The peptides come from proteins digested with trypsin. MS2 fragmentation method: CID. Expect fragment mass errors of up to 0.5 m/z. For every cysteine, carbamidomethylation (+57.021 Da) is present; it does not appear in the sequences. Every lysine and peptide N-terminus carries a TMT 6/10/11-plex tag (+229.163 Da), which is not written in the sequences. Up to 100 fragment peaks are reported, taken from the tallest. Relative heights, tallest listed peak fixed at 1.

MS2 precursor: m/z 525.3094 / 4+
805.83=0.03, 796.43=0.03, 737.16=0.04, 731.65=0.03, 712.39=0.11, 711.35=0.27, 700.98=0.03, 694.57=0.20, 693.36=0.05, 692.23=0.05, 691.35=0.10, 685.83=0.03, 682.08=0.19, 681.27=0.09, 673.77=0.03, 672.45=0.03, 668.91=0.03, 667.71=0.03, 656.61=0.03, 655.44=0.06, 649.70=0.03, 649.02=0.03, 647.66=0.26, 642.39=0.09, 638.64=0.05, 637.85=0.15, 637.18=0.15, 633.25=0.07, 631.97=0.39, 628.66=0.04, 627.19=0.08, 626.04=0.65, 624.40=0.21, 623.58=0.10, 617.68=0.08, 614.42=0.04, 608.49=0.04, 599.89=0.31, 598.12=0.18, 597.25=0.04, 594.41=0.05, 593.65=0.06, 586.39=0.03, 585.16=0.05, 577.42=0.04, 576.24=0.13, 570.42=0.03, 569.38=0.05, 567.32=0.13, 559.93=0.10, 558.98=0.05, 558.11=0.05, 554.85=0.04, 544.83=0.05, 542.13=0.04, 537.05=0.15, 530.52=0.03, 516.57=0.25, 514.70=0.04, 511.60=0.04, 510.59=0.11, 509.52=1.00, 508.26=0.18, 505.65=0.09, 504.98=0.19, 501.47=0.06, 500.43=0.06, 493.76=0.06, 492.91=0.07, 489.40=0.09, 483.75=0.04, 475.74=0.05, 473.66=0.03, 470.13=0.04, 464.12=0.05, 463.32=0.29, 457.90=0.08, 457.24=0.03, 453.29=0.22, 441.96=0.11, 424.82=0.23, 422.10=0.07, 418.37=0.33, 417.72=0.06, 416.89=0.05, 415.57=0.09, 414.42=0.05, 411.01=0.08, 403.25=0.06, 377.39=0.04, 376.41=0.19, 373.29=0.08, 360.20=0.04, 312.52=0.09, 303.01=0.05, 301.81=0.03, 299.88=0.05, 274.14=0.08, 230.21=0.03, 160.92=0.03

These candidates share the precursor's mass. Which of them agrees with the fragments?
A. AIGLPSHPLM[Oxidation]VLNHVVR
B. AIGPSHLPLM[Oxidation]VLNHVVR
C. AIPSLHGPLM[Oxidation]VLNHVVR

AIPSLHGPLM[Oxidation]VLNHVVR, listed as C. The counts of b and y ions that match are 19 for A, 18 for B and 24 for C.

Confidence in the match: confident, 99%
Annotated peaks:
y11 2+	626.04
b10 2+	631.97
y16 3+	599.89
y12 3+	463.32
b5	711.35
b6 2+	424.82
b7 2+	453.29
y5	624.40
y12 2+	694.57
b4	598.12
b14 3+	576.24
b5 isotope	712.39
b11 2+	681.27
y3	373.29
y2	274.14